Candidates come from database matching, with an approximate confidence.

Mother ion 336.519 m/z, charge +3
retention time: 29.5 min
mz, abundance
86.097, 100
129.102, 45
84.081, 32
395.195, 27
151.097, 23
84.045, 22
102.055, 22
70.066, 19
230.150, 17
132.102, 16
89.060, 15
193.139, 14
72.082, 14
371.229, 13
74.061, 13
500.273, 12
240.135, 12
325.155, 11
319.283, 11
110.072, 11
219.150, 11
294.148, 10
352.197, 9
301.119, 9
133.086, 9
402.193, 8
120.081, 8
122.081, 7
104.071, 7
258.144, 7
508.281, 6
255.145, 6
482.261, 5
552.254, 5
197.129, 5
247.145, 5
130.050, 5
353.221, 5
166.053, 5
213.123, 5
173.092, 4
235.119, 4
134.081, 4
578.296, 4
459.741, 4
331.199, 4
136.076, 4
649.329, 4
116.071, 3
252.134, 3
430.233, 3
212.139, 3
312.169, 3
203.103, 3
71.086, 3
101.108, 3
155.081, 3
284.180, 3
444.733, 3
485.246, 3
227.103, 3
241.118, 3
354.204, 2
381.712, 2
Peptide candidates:
* KELEITKM(ox) - 99%
Molecular formula: C43H78N10O15S
Calculated monoisotopic mass: 1006.5369 Da
Cleavages seen: 6 of 7
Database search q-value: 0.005
Source protein: Golgin subfamily B member 1 (GOLGB1, Q14789)
Residues: 871-878
Taxon: Homo sapiens
Observed mass: 1006.535 Da
Order not fixed by the main ion series: K1-E2
Peak labels:
| m/z | ion |
|---|---|
| 74.061 | imm(T) |
| 84.045 | imm(E-18) |
| 84.081 | imm(K-17) |
| 86.097 | imm(L/I) |
| 101.108 | a1 |
| 102.055 | imm(E) |
| 166.053 | y1 |
| 230.150 | a2 |
| 240.135 | b2-18 |
| 241.118 | b2-17 |
| 258.144 | b2 |
| 294.148 | y2 |
| 331.199 | y3-64 |
| 353.221 | b3-18 |
| 354.204 | b3-17 |
| 371.229 | b3 |
| 395.195 | y3 |
| 482.261 | b4-18 |
| 500.273 | b4 |
| 508.281 | y4 |

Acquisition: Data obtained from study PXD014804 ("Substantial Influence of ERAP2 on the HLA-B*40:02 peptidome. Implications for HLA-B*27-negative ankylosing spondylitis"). Organism of origin: Homo sapiens. The study asks how the aminopeptidase ERAP2 shapes the peptide repertoire presented by HLA-B*40:02, an MHC class I allele linked to ankylosing spondylitis. HLA-B*40:02-bound peptides from wild-type and CRISPR ERAP2-knockout C1R-B*40:02 transfectant cells were compared by label-free quantitative LC-MS/MS, with three independent preparations per cell line. The peptides were not produced by a protease digestion step. Instrument: Q Exactive; fragmentation: HCD.